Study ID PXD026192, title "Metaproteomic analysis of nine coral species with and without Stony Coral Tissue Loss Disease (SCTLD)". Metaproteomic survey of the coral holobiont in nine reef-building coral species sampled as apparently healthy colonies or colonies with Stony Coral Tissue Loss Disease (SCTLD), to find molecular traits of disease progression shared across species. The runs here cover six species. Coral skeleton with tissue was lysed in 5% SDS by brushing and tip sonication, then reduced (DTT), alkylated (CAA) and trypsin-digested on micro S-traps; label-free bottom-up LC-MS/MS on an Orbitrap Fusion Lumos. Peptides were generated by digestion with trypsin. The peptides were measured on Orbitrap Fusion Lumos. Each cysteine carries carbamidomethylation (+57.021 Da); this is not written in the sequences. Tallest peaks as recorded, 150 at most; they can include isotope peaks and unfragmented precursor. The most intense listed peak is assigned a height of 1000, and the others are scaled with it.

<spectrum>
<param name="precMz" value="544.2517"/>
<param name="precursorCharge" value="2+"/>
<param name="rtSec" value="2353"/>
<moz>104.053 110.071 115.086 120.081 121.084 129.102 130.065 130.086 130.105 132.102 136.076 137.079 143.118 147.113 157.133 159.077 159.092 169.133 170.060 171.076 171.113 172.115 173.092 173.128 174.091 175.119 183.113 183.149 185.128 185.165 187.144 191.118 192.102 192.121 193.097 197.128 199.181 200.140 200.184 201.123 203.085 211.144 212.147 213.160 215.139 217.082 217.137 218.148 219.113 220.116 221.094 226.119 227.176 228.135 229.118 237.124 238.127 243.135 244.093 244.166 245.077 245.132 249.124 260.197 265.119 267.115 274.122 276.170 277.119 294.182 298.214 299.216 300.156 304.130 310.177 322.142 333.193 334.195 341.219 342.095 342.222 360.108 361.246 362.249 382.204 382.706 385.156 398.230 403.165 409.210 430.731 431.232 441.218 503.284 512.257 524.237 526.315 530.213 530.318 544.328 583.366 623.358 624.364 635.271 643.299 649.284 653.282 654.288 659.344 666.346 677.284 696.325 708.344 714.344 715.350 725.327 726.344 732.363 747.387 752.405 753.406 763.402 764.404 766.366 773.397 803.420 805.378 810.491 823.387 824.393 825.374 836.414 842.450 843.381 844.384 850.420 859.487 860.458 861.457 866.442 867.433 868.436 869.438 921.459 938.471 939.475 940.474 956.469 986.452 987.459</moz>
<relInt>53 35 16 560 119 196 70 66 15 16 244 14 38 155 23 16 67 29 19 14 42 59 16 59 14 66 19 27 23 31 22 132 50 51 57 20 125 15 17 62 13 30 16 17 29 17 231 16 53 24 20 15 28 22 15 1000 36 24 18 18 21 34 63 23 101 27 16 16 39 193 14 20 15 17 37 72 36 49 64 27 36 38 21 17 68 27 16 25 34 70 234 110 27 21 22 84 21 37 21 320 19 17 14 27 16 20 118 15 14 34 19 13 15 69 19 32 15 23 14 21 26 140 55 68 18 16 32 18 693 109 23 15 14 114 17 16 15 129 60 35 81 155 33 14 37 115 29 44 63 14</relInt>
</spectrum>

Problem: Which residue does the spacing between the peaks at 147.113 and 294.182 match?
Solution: A residue mass of 147.068, that of phenylalanine (F), matches the observed gap of 147.069.

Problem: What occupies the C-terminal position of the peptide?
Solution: Lysine, written K.

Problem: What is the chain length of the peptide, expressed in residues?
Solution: It has 9 residues.

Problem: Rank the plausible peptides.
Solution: TYGLEN[Deamidated]DFK
Estimated probability: 99%

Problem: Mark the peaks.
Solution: 120.08 imm F | 121.08 imm F+i | 129.10 y1-H2O | 130.09 y1-NH3 | 130.11 y1-H2O+i | 136.08 imm Y | 137.08 imm Y+i | 143.12 internal GL-CO | 147.11 y1 | 171.11 internal GL | 193.10 internal YG-CO | 215.14 internal LE-CO | 217.08 internal EN[Deamidated]-CO | 221.09 internal YG | 237.12 a2 | 238.13 a2+i | 243.14 internal LE | 245.08 internal EN[Deamidated] | 265.12 b2 | 276.17 y2-H2O | 294.18 y2 | 300.16 internal GLE | 304.13 b3-H2O | 322.14 b3 | 342.10 internal EN[Deamidated]D-H2O | 360.11 internal EN[Deamidated]D | 409.21 y3 | 524.24 y4 | 635.27 y5-H2O | 653.28 y5 | 654.29 y5+i | 766.37 y6 | 805.38 y7-H2O | 823.39 y7 | 824.39 y7+i | 986.45 y8 | 987.46 y8+i

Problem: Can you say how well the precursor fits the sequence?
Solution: The theoretical value, m/z 544.2508, yields a relative error of +1.7 ppm.

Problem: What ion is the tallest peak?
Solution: The ion a2 accounts for m/z 237.124: the first 2 residues (TY), charge 1+, minus CO.